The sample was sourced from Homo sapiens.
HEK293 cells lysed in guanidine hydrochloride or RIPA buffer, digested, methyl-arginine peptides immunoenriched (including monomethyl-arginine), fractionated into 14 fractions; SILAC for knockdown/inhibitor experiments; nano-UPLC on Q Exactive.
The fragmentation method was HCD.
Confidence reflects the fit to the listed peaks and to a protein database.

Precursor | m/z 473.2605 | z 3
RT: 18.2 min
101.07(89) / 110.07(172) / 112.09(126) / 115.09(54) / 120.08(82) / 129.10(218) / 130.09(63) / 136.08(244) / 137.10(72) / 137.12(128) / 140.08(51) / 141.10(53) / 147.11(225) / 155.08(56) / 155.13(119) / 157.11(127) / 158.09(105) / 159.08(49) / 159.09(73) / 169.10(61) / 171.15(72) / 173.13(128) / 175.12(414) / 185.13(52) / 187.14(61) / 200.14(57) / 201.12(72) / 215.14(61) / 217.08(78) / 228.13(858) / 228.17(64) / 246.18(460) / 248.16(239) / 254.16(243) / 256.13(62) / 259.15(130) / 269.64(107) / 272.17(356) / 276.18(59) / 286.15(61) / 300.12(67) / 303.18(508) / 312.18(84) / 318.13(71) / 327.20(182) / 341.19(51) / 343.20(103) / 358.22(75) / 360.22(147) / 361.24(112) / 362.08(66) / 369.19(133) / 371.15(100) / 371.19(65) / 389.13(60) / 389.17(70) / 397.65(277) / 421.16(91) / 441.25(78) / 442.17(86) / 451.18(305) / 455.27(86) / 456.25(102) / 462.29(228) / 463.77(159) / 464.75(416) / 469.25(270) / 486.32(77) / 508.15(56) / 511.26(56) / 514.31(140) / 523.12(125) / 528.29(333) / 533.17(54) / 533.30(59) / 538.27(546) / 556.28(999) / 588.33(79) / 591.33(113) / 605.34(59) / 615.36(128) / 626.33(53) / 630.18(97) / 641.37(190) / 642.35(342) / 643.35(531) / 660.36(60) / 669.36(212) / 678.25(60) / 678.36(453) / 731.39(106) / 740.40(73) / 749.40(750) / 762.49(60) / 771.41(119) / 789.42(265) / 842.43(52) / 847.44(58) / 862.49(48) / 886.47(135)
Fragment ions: 147.11 (y1+ +K) | 248.16 (y2+ +T) | 361.24 (y3+ +L) | 462.29 (y4+ +T) | 591.33 (y5+ +E) | 678.36 (y6+ +S) | 749.40 (y7+ +A) | 862.49 (y8+ +I) | 254.16 (b2+ +RP) | 341.19 (b3+ +S) | 469.25 (b4+ +Q) | 556.28 (b5+ +S) | 669.36 (b6+ +I) | 740.40 (b7+ +A) | 129.10 (y1-H2O+) | 130.09 (y1-NH3+) | 660.36 (y6-H2O+) | 731.39 (y7-H2O+) | 538.27 (b5-H2O+) | 269.64 (b5-H2O++) | 441.25 (a4+) | 528.29 (a5+) | 641.37 (a6+) | 300.12 (internal SET-H2O) | 318.13 (internal SET) | 389.17 (internal ASET) | 101.07 (imm. Q) | 112.09 (imm. R-NH3)
Best match: RPSQSIASETLTK, 99%
PTMs: none | Molecular formula: C59H104N18O22 | Calculated monoisotopic mass: 1416.7573 Da | Error: +1.7 ppm | Bonds covered: 11 of 12